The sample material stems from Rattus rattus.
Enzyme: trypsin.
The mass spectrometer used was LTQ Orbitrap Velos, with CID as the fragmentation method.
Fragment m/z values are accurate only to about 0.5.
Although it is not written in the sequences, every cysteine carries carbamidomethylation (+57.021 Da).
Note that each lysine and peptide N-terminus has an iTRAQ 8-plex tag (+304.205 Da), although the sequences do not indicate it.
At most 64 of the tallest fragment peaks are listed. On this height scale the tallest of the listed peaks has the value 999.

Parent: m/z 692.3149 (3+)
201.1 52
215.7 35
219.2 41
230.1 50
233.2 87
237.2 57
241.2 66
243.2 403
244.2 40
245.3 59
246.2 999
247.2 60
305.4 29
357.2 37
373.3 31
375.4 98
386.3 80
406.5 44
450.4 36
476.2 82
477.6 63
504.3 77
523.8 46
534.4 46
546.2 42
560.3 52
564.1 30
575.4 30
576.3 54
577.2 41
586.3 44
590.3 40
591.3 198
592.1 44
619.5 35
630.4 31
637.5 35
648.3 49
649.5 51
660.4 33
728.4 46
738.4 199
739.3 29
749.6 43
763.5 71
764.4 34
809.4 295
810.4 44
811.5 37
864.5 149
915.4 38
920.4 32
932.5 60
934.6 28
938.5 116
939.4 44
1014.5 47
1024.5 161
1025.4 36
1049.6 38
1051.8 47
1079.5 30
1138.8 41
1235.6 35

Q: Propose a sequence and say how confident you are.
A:
  TQNDTCLEAM[+15.9949]DTEAR | 99%

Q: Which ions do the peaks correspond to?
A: 246.2: y2, 375.4: y3, 476.2: y4, 591.3: y5, 738.4: y6, 809.4: y7, 938.5: y8, 534.4: b2, 763.5: b4, 864.5: b5, 1024.5: b6, 630.4: b3-H2O, 592.1: y5 isotope, 739.3: y6 isotope, 764.4: b4 isotope, 810.4: y7 isotope, 939.4: y8 isotope, 1025.4: b6 isotope

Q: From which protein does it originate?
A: Family with sequence similarity 135, member A (Fam135a, A0A8I5ZQV8, Rattus norvegicus), residues 294 to 308.

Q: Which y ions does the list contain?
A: y2, y3, y4, y5, y6, y7 and y8.

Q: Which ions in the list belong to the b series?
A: b2, b4, b5 and b6.